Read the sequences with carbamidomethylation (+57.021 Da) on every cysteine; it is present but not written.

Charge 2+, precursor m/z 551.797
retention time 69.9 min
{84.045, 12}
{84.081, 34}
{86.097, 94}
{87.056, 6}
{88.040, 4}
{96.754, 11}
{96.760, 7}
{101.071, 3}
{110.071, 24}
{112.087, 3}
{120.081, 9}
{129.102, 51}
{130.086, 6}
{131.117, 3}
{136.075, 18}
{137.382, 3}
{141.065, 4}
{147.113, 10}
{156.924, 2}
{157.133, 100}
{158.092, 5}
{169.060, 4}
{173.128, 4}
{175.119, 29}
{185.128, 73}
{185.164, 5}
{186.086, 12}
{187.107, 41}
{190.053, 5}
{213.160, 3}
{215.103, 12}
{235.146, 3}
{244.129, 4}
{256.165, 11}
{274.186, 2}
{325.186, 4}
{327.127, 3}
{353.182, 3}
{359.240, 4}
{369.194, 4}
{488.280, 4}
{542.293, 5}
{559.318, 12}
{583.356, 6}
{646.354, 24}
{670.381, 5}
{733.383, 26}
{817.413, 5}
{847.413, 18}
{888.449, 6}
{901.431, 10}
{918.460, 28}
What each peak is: y1 +R 175.119; y3 +LA 359.240; y4 +E 488.280; y5 +A 559.318; y6 +S 646.354; y7 +S 733.383; y9 +AN 918.460; b2 +AL 185.128; b3 +A 256.165; y1-NH3 158.092; y5-NH3 542.293; y9-NH3 901.431; b4-NH3 353.182; a2 157.133; internal-AN 186.086; imm E-H2O 84.045; imm L/I 86.097; imm N 87.056; imm R-NH3 112.087
Top hit: ALANSSAELAR
Est. probability: 99%
Modifications: none | Cleavages seen: 8 of 10 | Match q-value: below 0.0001 | Measured neutral mass: 1101.579 Da | Residues whose order the peaks leave open: A1-L2, L9-A10

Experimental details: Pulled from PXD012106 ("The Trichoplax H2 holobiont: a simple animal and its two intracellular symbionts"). Species of origin: Trichoplax sp. H2. Sample conditions: material: whole animals. Peptides were produced with trypsin as the protease. The measurements used Q Exactive as the mass spectrometer and HCD for fragmentation.